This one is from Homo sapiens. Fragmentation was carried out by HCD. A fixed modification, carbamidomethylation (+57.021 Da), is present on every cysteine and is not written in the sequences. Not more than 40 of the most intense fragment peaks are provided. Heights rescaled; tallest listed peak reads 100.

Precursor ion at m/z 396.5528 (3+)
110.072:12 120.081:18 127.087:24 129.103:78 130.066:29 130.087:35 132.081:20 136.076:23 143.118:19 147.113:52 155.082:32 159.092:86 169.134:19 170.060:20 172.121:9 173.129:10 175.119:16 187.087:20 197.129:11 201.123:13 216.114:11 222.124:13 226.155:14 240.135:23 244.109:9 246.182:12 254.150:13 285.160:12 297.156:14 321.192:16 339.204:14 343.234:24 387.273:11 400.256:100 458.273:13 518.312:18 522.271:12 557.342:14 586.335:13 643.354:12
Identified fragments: {"147.113": "y1+ +K", "246.182": "y2+ +V", "343.234": "y3+ +P", "172.121": "y3++", "400.256": "y4+ +G", "586.335": "y5+ +W", "643.354": "y6+ +G", "129.103": "y1-H2O+", "130.087": "y1-NH3+", "285.160": "y5-NH3++", "240.135": "b2-H2O+", "339.204": "b3-H2O+", "127.087": "internal-GP-CO", "155.082": "internal-GP", "169.134": "internal-PV-CO", "173.129": "internal-VT-CO", "197.129": "internal-PV", "201.123": "internal-VT", "216.114": "internal-GW-CO", "244.109": "internal-GW", "254.150": "internal-GPV", "159.092": "imm W"}
Suggested sequence: Q[Deamidated]KVTSGWGPVK
Probability: 0.99
Calculated mass: 1186.6346 Da
Precursor mass error: +1.6 ppm
Explained intensity: 67%
Bond coverage: 6 of 10
Organism: Homo sapiens
Measured neutral mass: 1186.637 Da
Stretches of unproven order: Q1-S5